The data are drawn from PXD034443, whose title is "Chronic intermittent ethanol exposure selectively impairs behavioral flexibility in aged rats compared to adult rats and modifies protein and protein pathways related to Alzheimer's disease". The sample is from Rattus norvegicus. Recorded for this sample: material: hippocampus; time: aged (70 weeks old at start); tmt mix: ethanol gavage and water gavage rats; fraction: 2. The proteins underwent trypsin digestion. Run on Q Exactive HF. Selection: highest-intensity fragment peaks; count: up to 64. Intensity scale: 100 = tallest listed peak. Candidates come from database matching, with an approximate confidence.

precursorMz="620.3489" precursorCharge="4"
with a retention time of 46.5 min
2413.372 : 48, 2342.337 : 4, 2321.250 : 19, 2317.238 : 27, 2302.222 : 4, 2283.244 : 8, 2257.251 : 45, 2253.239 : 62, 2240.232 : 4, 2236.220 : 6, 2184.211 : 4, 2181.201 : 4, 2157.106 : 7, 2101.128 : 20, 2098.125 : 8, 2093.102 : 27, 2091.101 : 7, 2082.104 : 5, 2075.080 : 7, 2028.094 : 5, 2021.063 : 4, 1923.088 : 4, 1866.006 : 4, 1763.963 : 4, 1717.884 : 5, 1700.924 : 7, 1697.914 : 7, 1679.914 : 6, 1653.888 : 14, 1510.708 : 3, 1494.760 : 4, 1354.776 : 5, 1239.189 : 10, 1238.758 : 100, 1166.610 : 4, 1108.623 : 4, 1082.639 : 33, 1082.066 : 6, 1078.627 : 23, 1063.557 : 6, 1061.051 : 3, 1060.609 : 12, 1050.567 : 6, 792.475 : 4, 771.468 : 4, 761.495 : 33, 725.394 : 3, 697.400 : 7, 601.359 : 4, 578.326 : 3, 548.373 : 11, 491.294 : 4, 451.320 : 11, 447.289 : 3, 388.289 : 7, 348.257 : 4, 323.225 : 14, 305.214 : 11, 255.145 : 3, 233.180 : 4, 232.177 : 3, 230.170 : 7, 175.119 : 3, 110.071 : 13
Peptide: [TMTpro]-WSFM[Oxidation]NK[TMTpro]PSDGRPK[TMTpro]
Confidence in the match: good
Lower-ranked matches: none in contention
Modifications: a TMTpro tag on the N-terminus, oxidation on M4, a TMTpro tag on K6 and a TMTpro tag on K13; Molecular formula: C93[13C]21H179N23[15N]6O29S; Calculated monoisotopic mass: 2477.3671 Da; Error: -0.2 ppm; Share of listed intensity explained: 16%; Backbone bonds with an ion: 7 of 12; From protein: NADH dehydrogenase [ubiquinone] flavoprotein 1, mitochondrial (Ndufv1, A0A8I6ALF5)
Annotation:
2413.372 : 48 ?, 2342.337 : 4 ?, 2321.250 : 19 ?, 2317.238 : 27 ?, 2302.222 : 4 ?, 2283.244 : 8 ?, 2257.251 : 45 ?, 2253.239 : 62 ?, 2240.232 : 4 ?, 2236.220 : 6 ?, 2184.211 : 4 ?, 2181.201 : 4 ?, 2157.106 : 7 ?, 2101.128 : 20 ?, 2098.125 : 8 ?, 2093.102 : 27 ?, 2091.101 : 7 ?, 2082.104 : 5 ?, 2075.080 : 7 ?, 2028.094 : 5 ?, 2021.063 : 4 ?, 1923.088 : 4 ?, 1866.006 : 4 ?, 1763.963 : 4 ?, 1717.884 : 5 b9, 1700.924 : 7 ?, 1697.914 : 7 ?, 1679.914 : 6 ?, 1653.888 : 14 b9-CH4SO, 1510.708 : 3 ?, 1494.760 : 4 ?, 1354.776 : 5 b6-CH4SO, 1239.189 : 10 ?, 1238.758 : 100 ?, 1166.610 : 4 ?, 1108.623 : 4 ?, 1082.639 : 33 ?, 1082.066 : 6 ?, 1078.627 : 23 ?, 1063.557 : 6 ?, 1061.051 : 3 ?, 1060.609 : 12 y7, 1050.567 : 6 ?, 792.475 : 4 ?, 771.468 : 4 ?, 761.495 : 33 y4, 725.394 : 3 b3, 697.400 : 7 a3, 601.359 : 4 ?, 578.326 : 3 b2, 548.373 : 11 y2, 491.294 : 4 b1, 451.320 : 11 y1, 447.289 : 3 ?, 388.289 : 7 ?, 348.257 : 4 ?, 323.225 : 14 ?, 305.214 : 11 whole tag, 255.145 : 3 ?, 233.180 : 4 ?, 232.177 : 3 ?, 230.170 : 7 ?, 175.119 : 3 ?, 110.071 : 13 ?